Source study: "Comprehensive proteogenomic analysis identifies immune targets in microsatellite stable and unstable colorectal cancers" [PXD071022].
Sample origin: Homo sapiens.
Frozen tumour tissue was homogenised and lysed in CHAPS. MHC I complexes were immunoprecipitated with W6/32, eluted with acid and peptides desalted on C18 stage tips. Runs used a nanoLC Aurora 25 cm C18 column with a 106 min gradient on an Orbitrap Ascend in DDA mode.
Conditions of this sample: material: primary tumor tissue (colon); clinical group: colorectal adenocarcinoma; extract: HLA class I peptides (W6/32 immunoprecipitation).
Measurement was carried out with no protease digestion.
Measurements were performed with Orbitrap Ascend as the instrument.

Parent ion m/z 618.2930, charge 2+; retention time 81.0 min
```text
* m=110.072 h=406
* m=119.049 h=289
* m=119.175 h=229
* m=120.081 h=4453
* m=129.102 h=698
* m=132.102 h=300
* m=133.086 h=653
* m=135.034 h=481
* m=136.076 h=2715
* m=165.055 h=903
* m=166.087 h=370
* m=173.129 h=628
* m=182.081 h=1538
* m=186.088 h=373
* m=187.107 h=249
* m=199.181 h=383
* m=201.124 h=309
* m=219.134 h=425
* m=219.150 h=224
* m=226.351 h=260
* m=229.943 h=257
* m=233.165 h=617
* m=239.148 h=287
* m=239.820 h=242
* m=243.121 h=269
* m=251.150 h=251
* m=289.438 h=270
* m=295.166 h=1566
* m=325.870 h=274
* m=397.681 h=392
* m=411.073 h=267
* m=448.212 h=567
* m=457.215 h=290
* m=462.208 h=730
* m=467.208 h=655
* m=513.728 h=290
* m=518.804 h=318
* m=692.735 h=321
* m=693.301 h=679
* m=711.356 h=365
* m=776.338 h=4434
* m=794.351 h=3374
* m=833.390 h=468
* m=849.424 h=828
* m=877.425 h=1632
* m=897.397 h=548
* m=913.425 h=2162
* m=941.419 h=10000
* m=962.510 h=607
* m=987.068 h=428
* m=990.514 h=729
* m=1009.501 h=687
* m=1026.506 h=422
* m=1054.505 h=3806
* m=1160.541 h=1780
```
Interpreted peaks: 182.08 = y1 | 295.17 = y2 | 467.21 = b3 | 693.30 = b5 | 794.35 = b6 | 397.68 = b6++ | 941.42 = b7 | 1054.51 = b8 | 776.34 = b6-H2O | 877.43 = b7-CH4SO | 462.21 = b7-H2O++ | 913.43 = a7 | 1026.51 = a8 | 120.08 = Imm-F | 136.08 = Imm-Y
Peptide: RM[Oxidation]YPETFLY (prob. 99%)
Molecular formula: C58H82N12O16S | Precursor mass error: +1.8 ppm | Share of listed intensity explained: 68% | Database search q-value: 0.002 | From protein: Dipeptidase 1 (DPEP1, P16444) | Location: 110-118 | Precursor neutral mass: 1234.571 Da | Order not shown by the fragments: R1-Y3, P4-E5